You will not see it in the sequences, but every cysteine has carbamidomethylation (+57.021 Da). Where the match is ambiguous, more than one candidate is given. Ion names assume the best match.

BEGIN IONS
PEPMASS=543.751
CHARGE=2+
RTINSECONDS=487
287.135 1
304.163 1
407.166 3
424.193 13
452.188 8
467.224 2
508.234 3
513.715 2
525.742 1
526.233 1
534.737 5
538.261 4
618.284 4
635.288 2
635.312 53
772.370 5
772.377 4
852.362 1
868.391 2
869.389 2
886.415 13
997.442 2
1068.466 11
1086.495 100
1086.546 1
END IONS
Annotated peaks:
y2 +ER	304.163
y3 +Y	467.224
y4 +A	538.261
y5 +P	635.312
y6 +H	772.377
y7 +N	886.415
y8++ +E	508.234
b4	452.188
y5-NH3	618.284
y7-NH3	869.389
y8-H2O	997.442
a3	287.135
a4	424.193
p	1086.495
Matches: {"AENHPAYER": "99%"}
Formula: C46H67N15O16
Calculated mass: 1085.4890 Da
Explained intensity: 85%
Species: Akkermansia muciniphila
Measured neutral mass: 1085.487 Da
Specificity: one end was not made by the enzyme
Residues the ladder does not order: E8-R9

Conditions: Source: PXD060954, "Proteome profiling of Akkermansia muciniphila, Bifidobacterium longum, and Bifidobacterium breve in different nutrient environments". The origin of the sample is Akkermansia muciniphila ATCC BAA-835. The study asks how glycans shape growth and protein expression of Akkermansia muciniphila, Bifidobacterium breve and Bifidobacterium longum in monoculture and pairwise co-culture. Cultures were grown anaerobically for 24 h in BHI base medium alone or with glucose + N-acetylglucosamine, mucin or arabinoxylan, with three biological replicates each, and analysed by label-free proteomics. For digestion, trypsin was used. For these measurements the instrument was timsTOF Pro.